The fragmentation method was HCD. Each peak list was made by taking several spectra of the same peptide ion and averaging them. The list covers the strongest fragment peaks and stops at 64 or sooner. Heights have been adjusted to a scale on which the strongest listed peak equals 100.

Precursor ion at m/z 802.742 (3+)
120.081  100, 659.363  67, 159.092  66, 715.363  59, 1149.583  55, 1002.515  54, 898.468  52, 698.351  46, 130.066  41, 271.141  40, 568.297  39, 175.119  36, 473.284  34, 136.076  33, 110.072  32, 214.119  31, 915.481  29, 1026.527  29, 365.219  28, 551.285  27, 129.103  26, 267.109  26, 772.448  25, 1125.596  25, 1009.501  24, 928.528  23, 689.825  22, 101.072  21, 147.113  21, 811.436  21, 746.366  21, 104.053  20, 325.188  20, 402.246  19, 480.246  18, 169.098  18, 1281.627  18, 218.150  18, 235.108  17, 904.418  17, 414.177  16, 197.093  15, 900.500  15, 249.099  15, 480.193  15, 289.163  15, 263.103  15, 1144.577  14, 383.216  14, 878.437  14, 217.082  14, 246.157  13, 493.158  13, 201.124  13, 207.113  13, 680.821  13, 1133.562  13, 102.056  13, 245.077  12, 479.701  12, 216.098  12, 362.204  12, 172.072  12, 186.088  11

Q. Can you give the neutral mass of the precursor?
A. The m/z less the proton mass (1.00728), all multiplied by 3, is 2405.204 Da.

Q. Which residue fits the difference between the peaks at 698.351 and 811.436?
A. Difference 113.085, in line with leucine or isoleucine (L/I) (residue mass 113.084).

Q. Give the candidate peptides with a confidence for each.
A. VNGVSELHSNLMVQSLFADFAK, 0.99

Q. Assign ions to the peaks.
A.
  120.081 imm F
  898.468 y8
  698.351 y6
  271.141 b3
  110.072 imm H
  214.119 b2
  1026.527 y9
  365.219 y3
  551.285 y5
  129.103 y1-18
  1125.596 y10
  1009.501 y9-17
  101.072 imm Q
  147.113 y1
  811.436 y7
  746.366 b14-17(2+)
  104.053 imm M
  480.246 y4
  1281.627 b12
  218.150 y2
  197.093 b2-17
  201.124 y2-17
  1133.562 b11-17
  102.056 imm E